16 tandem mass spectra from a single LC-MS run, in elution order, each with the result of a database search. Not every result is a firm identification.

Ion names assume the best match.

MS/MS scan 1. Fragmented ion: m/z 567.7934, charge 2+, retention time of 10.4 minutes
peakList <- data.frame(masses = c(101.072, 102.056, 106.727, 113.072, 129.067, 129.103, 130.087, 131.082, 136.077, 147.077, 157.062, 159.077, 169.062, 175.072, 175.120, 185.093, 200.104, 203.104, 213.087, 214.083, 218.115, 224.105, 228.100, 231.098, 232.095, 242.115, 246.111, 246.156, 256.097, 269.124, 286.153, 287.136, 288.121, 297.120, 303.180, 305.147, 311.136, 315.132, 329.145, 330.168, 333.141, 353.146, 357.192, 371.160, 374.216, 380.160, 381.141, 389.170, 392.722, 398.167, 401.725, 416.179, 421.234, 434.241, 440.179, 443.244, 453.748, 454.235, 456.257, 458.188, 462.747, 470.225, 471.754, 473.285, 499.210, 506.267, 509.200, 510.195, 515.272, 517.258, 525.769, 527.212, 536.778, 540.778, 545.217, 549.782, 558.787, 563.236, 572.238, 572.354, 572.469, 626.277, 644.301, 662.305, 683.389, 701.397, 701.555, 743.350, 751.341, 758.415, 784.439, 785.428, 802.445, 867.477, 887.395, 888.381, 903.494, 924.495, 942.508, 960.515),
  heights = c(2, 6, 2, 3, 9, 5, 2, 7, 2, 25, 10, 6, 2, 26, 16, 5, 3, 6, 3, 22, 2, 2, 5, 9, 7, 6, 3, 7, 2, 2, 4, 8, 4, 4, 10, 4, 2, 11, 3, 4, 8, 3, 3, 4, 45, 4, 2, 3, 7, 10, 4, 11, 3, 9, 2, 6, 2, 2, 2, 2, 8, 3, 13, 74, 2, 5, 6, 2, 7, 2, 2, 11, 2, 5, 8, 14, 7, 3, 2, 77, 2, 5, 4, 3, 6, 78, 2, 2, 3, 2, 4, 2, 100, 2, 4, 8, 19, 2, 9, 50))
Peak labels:
175.120: y1
303.180: y2
374.216: y3
473.285: y4
572.354: y5
701.397: y6
802.445: y7
401.725: y7²⁺
903.494: y8
960.515: y9
175.072: b2
232.095: b3
333.141: b4
563.236: b6
662.305: b7
286.153: y2-NH3
357.192: y3-NH3
456.257: y4-NH3
683.389: y6-H2O
784.439: y7-H2O
392.722: y7-H2O²⁺
443.244: y8-H2O²⁺
942.508: y9-H2O
471.754: y9-H2O²⁺
515.272: y10-H2O²⁺
157.062: b2-H2O
214.083: b3-H2O
315.132: b4-H2O
416.179: b5-H2O
545.217: b6-H2O
147.077: a2
305.147: a4
558.787: p-H2O²⁺
131.082: int GT-CO
159.077: int GT
185.093: int TT-H2O
200.104: int AQ
203.104: int TT
213.087: int TE-H2O
228.100: int SGT-H2O
231.098: int TE
246.111: int SGT
330.168: int TEV
389.170: int GTTE
101.072: Imm-Q
102.056: Imm-E
Possible sequences:
1) SSGTTEVVAQR - secure, 99%
Calculated monoisotopic mass: 1133.5677 Da; Error: +4.0 ppm

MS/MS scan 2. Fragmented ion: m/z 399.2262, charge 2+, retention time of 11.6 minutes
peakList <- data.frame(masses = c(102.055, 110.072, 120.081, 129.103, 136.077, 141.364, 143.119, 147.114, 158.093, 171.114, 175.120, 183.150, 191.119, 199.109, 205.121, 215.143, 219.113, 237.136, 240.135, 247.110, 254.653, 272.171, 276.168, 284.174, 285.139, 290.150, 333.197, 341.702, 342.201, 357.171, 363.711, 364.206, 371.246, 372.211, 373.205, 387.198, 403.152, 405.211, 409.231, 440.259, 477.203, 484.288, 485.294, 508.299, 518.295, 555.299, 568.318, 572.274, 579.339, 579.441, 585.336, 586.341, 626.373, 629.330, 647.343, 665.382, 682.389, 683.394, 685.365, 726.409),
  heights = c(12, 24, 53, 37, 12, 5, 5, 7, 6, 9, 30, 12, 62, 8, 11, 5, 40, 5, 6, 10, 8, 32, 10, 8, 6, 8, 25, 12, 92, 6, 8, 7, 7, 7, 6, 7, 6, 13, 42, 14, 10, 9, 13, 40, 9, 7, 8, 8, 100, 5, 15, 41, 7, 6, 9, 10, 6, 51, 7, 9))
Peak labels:
175.120: y1
272.171: y2
409.231: y3
508.299: y4
254.653: y4²⁺
579.339: y5
726.409: y6
363.711: y6²⁺
219.113: b2
290.150: b3
158.093: y1-NH3
191.119: a2
143.119: int AV-CO
171.114: int AV
237.136: int VH
110.072: Imm-H
120.081: Imm-F
Possible sequences:
1) AFAVHPR - secure, 99%
Calculated monoisotopic mass: 796.4344 Da; Error: +4.3 ppm

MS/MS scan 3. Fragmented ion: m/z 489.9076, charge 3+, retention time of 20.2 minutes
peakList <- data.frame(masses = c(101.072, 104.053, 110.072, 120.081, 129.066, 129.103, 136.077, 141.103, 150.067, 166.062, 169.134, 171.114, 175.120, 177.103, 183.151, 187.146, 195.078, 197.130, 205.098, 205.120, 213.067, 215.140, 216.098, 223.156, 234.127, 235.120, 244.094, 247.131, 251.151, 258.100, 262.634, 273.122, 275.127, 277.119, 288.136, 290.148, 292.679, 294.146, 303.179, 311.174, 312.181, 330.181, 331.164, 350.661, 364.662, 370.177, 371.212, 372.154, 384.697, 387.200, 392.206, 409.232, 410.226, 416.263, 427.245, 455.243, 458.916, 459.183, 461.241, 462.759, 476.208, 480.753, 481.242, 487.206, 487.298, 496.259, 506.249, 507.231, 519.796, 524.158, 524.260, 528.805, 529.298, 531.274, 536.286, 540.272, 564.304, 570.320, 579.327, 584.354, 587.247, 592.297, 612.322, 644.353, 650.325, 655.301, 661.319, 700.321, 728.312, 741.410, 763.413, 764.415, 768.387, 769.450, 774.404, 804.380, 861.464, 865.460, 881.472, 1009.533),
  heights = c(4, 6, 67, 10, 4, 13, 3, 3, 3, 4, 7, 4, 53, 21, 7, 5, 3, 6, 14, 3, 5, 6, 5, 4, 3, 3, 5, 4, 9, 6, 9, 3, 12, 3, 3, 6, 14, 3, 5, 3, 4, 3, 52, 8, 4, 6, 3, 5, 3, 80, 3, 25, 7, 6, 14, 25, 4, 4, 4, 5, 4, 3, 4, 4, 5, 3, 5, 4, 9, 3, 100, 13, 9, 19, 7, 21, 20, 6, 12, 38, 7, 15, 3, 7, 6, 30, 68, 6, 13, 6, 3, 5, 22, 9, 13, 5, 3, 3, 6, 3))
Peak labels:
175.120: y1
312.181: y2
409.232: y3
205.120: y3²⁺
540.272: y4
655.301: y5
768.387: y6
384.697: y6²⁺
881.472: y7
1009.533: y8
216.098: b2
459.183: b4
587.247: b5
700.321: b6
392.206: y3-NH3
496.259: y8-H2O²⁺
372.154: int DQQ
101.072: Imm-Q
104.053: Imm-M
110.072: Imm-H
Possible sequences:
1) TNDQQILDMPHR - secure, 99%
Calculated monoisotopic mass: 1466.6936 Da; Error: +5.0 ppm

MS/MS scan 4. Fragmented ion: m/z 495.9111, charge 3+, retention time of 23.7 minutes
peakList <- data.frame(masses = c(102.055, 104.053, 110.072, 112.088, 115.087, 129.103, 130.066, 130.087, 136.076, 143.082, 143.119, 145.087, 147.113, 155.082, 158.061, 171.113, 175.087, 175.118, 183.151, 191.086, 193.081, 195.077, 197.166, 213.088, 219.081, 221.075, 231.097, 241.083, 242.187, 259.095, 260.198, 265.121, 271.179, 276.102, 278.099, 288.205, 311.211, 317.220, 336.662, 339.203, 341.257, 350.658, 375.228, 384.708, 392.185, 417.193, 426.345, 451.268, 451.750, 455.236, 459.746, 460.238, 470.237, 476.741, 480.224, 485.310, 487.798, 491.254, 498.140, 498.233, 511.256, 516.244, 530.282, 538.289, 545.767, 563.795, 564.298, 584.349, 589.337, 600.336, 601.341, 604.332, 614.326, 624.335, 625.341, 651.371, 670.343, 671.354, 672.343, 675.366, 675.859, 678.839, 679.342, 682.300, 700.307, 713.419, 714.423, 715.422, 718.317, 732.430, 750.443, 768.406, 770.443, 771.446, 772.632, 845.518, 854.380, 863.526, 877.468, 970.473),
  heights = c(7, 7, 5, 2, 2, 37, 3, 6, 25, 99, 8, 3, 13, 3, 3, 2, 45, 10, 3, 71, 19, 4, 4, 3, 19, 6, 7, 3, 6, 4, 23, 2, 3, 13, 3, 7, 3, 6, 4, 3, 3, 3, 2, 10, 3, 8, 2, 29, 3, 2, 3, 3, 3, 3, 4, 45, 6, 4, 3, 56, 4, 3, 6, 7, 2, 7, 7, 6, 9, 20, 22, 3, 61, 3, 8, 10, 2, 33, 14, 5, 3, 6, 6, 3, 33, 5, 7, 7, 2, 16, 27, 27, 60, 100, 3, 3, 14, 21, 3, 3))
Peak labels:
175.118: y1
288.205: y2
451.268: y3
614.326: y4
671.354: y5
768.406: y6
384.708: y6²⁺
970.473: y7
563.795: y8²⁺
678.839: y10²⁺
259.095: b2
516.244: b4
718.317: b5
271.179: y2-NH3
241.083: b2-H2O
498.233: b4-H2O
700.307: b5-H2O
350.658: b5-H2O²⁺
854.380: b7-H2O
102.055: a1
231.097: a2
112.088: Imm-R-NH3
136.076: Imm-Y
564.298: y8²⁺ 13C
679.342: y10²⁺ 13C
Possible sequences:
1) EETRW[Oxidation]PGYYIR - probable, 90%
Calculated monoisotopic mass: 1484.7048 Da; Error: +4.5 ppm

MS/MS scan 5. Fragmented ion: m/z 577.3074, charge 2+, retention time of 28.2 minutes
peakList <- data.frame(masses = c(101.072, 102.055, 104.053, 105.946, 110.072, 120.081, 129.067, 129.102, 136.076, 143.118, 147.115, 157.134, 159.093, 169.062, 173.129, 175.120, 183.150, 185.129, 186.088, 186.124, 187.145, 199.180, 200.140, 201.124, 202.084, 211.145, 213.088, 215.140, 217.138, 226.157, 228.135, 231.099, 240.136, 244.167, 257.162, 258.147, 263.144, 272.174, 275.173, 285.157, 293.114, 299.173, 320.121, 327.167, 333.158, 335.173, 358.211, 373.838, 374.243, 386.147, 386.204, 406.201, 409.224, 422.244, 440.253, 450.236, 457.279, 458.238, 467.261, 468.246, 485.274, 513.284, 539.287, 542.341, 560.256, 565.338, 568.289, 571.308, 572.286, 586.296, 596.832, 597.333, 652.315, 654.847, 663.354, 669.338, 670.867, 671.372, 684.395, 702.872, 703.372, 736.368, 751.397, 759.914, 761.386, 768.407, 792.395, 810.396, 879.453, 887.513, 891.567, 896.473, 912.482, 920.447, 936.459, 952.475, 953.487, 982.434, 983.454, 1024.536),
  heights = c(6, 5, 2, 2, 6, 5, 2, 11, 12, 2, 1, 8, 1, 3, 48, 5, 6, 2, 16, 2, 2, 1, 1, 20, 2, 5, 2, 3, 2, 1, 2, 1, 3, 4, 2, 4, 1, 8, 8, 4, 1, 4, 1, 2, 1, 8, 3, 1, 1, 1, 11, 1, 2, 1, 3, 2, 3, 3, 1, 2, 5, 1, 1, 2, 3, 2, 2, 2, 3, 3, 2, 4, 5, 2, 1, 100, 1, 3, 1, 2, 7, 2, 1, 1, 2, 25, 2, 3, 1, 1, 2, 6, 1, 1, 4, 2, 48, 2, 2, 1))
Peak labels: nothing assigned
Possible sequences: unidentified

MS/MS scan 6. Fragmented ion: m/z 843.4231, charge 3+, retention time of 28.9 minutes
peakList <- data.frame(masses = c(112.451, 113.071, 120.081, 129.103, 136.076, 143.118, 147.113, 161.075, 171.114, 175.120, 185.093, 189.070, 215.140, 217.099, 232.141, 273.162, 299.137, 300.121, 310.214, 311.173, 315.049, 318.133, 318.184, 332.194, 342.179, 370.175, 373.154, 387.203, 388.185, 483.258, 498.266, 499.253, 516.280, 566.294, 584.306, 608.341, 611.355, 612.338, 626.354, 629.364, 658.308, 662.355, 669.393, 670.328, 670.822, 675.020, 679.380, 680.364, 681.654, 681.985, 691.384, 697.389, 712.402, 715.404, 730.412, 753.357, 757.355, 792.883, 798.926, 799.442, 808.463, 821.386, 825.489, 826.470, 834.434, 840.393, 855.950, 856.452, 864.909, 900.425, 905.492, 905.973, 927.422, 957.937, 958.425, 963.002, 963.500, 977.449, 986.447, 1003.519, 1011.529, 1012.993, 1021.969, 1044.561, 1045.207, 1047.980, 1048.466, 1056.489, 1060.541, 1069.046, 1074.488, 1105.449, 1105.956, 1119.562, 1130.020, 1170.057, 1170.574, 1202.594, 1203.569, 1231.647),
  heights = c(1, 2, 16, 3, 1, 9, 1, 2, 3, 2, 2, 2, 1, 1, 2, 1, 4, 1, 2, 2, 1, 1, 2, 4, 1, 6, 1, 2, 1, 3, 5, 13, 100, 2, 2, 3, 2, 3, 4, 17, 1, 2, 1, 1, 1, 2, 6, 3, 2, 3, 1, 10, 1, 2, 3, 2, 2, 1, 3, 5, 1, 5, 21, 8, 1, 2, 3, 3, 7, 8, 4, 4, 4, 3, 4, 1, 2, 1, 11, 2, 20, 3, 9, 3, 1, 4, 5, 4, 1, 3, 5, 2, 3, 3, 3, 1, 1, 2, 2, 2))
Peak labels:
175.120: y1
856.452: y6
798.926: y12²⁺
855.950: y13²⁺
905.492: y14²⁺
963.002: y15²⁺
1011.529: y16²⁺
1069.046: y17²⁺
1119.562: y18²⁺
189.070: b2
1060.541: y17-NH3²⁺
373.154: b4-H2O
161.075: a2
120.081: Imm-F
136.076: Imm-Y
963.500: y15²⁺ 13C
Possible sequences:
1) GMTTDPDVNPNYIRPKQFMFR at M+1 - probable, 90%
Calculated monoisotopic mass: 2526.2148 Da

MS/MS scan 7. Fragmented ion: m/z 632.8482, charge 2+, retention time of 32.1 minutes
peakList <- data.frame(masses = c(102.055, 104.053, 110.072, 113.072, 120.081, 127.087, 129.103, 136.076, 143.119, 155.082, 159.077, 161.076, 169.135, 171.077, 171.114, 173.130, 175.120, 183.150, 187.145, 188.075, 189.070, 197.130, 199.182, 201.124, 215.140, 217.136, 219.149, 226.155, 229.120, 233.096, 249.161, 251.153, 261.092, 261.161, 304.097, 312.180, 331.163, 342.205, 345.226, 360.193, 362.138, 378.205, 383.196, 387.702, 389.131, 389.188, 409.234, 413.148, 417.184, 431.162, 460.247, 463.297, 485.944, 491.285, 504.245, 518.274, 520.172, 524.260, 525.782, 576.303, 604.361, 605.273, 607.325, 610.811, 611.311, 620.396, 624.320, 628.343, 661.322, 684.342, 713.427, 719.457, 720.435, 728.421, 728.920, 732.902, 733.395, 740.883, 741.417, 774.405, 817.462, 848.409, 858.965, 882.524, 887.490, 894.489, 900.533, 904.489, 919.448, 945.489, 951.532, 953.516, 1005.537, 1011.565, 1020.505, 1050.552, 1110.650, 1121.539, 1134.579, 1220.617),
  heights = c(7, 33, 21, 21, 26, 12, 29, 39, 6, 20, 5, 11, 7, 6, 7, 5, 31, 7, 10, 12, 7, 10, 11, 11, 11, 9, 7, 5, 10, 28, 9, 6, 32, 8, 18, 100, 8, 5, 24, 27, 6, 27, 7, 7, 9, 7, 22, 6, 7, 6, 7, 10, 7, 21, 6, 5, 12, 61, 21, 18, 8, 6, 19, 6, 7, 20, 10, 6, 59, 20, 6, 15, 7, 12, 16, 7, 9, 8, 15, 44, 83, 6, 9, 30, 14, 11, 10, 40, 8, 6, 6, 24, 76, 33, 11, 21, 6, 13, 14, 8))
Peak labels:
175.120: y1
312.180: y2
524.260: y4
661.322: y5
331.163: y5²⁺
774.405: y6
387.702: y6²⁺
887.490: y7
1050.552: y8
525.782: y8²⁺
576.303: y9²⁺
215.140: b2
378.205: b3
491.285: b4
953.516: b8
1134.579: y9-NH3
197.130: b2-H2O
360.193: b3-H2O
187.145: a2
463.297: a4
110.072: Imm-H
136.076: Imm-Y
Possible sequences:
1) ITYILHPDHR - secure, 99%
Calculated monoisotopic mass: 1263.6724 Da; Error: +7.5 ppm

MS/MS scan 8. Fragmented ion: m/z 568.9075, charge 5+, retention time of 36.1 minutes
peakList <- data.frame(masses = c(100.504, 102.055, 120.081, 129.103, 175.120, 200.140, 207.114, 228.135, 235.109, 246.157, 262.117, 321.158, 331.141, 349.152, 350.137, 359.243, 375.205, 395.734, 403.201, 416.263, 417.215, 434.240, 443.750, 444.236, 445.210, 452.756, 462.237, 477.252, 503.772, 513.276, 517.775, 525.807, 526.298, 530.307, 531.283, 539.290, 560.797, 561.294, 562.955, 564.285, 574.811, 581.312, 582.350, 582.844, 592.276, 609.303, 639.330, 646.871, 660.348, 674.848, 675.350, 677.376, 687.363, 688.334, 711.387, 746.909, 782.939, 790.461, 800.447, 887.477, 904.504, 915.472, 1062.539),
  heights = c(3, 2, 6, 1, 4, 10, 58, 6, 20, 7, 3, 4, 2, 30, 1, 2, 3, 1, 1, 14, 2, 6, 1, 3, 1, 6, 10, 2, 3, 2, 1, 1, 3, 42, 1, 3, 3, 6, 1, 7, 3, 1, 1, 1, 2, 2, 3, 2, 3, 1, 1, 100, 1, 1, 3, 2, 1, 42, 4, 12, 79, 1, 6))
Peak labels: nothing assigned
Possible sequences: unidentified

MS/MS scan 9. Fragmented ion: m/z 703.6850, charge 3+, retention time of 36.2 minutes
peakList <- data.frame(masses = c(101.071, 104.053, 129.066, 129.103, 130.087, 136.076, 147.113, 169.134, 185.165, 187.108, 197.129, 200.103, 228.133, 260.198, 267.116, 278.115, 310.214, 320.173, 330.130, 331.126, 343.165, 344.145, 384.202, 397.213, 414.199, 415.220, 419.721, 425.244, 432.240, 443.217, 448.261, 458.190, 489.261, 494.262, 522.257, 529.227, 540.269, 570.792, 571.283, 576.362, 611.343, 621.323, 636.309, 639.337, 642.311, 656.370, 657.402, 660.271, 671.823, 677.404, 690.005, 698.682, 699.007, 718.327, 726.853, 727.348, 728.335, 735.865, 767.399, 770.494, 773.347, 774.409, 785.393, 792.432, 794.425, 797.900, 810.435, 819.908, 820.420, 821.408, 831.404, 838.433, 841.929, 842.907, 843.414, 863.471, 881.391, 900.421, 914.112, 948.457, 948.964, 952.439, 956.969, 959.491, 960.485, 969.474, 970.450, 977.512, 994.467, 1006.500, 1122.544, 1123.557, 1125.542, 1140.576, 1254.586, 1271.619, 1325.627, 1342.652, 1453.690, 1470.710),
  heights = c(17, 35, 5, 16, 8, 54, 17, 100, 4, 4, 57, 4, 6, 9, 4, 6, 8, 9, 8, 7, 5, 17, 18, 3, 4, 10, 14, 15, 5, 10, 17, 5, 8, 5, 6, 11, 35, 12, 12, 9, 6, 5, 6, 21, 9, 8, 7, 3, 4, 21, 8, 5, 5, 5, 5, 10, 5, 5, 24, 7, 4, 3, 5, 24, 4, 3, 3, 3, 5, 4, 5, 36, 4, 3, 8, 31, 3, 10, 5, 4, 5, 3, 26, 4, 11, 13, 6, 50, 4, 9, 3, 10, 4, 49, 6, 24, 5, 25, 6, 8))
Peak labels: nothing assigned
Possible sequences: not identified

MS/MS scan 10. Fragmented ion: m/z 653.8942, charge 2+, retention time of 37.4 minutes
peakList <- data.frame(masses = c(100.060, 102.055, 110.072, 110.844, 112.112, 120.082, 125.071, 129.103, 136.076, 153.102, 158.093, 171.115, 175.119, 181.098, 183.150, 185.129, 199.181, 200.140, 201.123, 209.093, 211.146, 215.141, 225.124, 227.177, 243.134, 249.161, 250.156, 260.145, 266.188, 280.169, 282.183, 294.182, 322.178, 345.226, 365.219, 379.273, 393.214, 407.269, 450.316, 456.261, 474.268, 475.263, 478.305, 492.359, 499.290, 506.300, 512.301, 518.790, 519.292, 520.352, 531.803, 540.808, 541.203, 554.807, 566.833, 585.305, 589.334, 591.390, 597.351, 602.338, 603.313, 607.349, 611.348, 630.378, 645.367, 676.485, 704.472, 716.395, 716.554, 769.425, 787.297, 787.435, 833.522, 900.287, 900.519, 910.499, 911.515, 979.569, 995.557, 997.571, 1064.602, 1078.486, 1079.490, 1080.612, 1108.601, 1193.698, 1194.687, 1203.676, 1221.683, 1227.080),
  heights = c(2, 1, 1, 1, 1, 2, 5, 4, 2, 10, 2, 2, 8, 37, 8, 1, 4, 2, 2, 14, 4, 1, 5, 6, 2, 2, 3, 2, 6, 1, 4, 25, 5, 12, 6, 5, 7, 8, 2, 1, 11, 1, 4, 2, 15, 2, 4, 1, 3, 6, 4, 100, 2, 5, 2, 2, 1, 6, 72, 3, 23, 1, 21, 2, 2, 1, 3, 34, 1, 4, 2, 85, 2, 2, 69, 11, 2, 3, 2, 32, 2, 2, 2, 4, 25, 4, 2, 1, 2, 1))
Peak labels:
175.119: y1
345.226: y3
474.268: y4
603.313: y5
716.395: y6
787.435: y7
900.519: y8
997.571: y9
499.290: y9²⁺
1080.612: y10
540.808: y10²⁺
1193.698: y11
597.351: y11²⁺
227.177: b2
407.269: b4
520.352: b5
591.390: b6
704.472: b7
833.522: b8
158.093: y1-NH3
456.261: y4-H2O
585.305: y5-H2O
769.425: y7-H2O
979.569: y9-H2O
531.803: y10-H2O²⁺
199.181: a2
379.273: a4
492.359: a5
153.102: int T[Dehydrated]P-CO
171.115: int GL
181.098: int T[Dehydrated]P
183.150: int PI-CO
185.129: int IA
211.146: int PI
215.141: int IE-CO
225.124: int IE-H2O
243.134: int IE
282.183: int PIA
294.182: int IT[Dehydrated]P
365.219: int T[Dehydrated]PIA
102.055: Imm-E
Possible sequences:
1) LIT[Dehydrated]PIAIEEGLR - probable, 90%
Calculated monoisotopic mass: 1305.7656 Da; Error: +6.3 ppm

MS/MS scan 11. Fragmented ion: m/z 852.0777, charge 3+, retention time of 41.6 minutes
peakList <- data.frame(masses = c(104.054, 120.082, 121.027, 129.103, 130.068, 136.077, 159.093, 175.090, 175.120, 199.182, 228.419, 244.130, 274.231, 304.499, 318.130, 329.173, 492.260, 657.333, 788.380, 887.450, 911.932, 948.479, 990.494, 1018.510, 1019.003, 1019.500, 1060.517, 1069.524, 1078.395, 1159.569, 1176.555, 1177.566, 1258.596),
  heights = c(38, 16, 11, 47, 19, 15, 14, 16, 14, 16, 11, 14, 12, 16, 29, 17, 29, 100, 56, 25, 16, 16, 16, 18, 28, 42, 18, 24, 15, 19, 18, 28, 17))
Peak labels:
175.120: y1
657.333: y6
329.173: y6²⁺
788.380: y7
887.450: y8
1018.510: y9
990.494: y18²⁺
1019.003: y19²⁺
1069.524: y20²⁺
1176.555: y22²⁺
318.130: b3
1060.517: y20-H2O²⁺
104.054: Imm-M
1019.500: y19²⁺ 13C
Possible sequences:
1) TTDVTGTITLPEGVEMVMPGDNVR + a sodium ion in place of a proton (+21.982 Da) (site open) - uncertain, 40%
2) something else - uncertain, 60%

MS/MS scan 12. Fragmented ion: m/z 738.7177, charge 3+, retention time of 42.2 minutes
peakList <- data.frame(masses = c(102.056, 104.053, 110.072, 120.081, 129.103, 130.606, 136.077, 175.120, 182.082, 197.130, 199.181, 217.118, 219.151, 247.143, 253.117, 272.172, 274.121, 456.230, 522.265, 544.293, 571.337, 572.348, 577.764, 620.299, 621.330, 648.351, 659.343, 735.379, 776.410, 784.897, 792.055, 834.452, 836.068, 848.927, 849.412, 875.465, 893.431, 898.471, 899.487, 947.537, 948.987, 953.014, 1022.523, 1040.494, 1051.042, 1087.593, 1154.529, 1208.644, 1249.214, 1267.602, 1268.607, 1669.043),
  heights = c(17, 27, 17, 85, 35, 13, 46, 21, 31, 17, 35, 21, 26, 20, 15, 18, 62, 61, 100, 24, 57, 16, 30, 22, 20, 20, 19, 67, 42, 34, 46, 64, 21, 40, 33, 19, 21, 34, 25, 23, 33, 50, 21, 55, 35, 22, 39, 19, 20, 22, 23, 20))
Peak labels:
175.120: y1
522.265: y4
621.330: y5
735.379: y6
834.452: y7
947.537: y8
784.897: y14²⁺
848.927: y15²⁺
898.471: y16²⁺
948.987: y17²⁺
1022.523: y18²⁺
1051.042: y19²⁺
1154.529: b11
1267.602: b12
893.431: b9-H2O
120.081: Imm-F
136.077: Imm-Y
1268.607: b12 13C
Possible sequences:
1) LGFTVQDAGQDLLVNVPSYR plus a sodium ion in place of a proton (+21.982 Da), site not determined - probable, 90%

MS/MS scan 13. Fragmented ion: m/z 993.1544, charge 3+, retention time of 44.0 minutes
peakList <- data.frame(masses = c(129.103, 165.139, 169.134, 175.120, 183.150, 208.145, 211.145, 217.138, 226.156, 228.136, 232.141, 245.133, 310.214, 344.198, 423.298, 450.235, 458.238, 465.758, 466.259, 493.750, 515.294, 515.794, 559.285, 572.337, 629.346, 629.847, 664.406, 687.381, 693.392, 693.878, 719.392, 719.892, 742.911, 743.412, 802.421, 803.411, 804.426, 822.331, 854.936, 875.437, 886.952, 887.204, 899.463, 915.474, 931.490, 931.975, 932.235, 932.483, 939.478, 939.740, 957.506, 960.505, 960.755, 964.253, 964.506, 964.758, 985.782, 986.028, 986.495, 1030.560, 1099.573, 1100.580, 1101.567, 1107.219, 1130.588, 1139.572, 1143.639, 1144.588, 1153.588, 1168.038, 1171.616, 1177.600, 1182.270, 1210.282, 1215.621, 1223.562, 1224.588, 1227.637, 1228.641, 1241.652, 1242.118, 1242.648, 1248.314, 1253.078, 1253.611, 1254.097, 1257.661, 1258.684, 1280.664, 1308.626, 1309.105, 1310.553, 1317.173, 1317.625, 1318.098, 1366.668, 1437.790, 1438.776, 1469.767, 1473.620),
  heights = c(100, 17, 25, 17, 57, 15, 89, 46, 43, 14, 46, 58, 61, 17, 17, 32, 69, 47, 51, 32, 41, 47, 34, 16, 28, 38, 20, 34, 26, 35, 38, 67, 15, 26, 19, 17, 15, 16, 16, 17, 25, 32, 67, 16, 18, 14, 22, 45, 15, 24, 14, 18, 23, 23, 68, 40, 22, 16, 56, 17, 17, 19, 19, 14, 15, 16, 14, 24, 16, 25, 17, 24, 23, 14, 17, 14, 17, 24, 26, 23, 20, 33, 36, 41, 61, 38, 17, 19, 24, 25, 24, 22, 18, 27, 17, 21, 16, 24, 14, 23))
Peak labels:
175.120: y1
822.331: y6
1310.553: y11
1473.620: y12
1168.038: y19²⁺
1224.588: y20²⁺
1253.078: y21²⁺
1366.668: y23²⁺
245.133: b2
344.198: b3
743.412: b7
1099.573: b10
1308.626: y22-NH3²⁺
217.138: a2
1100.580: b10 13C
Possible sequences:
1) LMVQGLTLENYLKYSNSTVEEMEER at M+1 - probable, 90%
Calculated monoisotopic mass: 2975.4256 Da

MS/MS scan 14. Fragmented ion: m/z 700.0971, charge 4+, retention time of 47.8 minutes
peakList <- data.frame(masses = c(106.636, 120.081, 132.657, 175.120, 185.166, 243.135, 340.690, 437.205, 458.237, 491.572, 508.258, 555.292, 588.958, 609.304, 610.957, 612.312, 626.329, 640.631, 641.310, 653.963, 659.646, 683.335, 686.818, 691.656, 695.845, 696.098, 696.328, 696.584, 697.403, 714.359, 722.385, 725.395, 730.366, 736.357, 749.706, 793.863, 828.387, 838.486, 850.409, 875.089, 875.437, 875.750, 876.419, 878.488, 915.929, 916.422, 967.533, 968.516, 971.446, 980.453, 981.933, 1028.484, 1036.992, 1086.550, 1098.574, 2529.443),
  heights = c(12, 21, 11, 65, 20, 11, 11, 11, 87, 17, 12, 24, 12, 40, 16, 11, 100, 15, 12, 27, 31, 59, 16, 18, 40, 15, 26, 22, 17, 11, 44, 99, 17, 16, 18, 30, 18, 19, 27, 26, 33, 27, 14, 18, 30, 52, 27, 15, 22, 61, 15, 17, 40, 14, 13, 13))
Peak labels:
175.120: y1
508.258: y4
609.304: y5
722.385: y6
878.488: y8
686.818: y12²⁺
736.357: y13²⁺
793.863: y14²⁺
850.409: y15²⁺
915.929: y16²⁺
980.453: y17²⁺
1036.992: y18²⁺
458.237: b4
555.292: b5
626.329: b6
725.395: b7
838.486: b8
967.533: b9
1098.574: b10
971.446: y17-H2O²⁺
1028.484: y18-NH3²⁺
697.403: a7
695.845: p-NH3⁴⁺
243.135: int LE
120.081: Imm-F
696.098: p-NH3⁴⁺ 13C
Possible sequences:
1) RSVDPAVLEMIDVAQEQGVITAFDR plus a calcium ion in place of two protons (+37.947 Da), site not determined - probable, 90%

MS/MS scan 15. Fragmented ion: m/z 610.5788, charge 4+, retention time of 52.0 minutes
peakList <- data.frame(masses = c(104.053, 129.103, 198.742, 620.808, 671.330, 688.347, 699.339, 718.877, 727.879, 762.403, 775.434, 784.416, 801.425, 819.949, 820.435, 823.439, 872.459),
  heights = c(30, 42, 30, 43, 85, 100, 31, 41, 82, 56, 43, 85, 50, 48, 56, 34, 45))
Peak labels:
620.808: y12²⁺
671.330: y13²⁺
727.879: y14²⁺
784.416: y15²⁺
819.949: y16²⁺
688.347: b6
801.425: b7
872.459: b8
129.103: y1-H2O
718.877: y14-H2O²⁺
104.053: Imm-M
Possible sequences:
1) KAMLEDIAILTGGTVISEELGLK with a potassium ion in place of a proton (+37.956 Da); the site is not settled - uncertain, 40%
2) something else - uncertain, 60%

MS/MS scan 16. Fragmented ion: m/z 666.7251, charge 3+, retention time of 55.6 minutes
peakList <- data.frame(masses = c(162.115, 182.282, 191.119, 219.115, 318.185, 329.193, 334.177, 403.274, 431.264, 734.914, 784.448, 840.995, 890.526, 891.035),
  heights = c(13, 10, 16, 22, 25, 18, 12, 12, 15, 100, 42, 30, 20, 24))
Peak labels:
329.193: y3
734.914: y14²⁺
784.448: y15²⁺
840.995: y16²⁺
890.526: y17²⁺
219.115: b2
318.185: b3
431.264: b4
191.119: a2
403.274: a4
Possible sequences:
1) AFVLVPLADLAPDLVIPGR with a sodium ion in place of a proton (+21.982 Da) (unlocalised) - uncertain, 40%
2) something else - uncertain, 60%

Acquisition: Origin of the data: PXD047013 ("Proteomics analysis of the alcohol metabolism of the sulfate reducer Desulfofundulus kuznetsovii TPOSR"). The sample was prepared from Desulfofundulus sp. TPOSR. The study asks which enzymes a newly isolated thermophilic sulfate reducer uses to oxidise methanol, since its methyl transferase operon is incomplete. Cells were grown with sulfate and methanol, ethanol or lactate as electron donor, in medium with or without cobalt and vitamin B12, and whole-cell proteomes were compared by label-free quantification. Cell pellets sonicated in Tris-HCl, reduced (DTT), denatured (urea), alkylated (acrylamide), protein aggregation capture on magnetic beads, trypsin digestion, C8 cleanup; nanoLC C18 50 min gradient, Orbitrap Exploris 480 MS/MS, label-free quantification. Conditions of this sample: strain: TPOSR (DSM 110707); genome: GCF_011393055.1; material: cells; treatment: lactate (20 mM) as electron donor; time: mid-exponential phase. The proteins had been digested by trypsin. Acquired on Orbitrap Exploris 480 with HCD.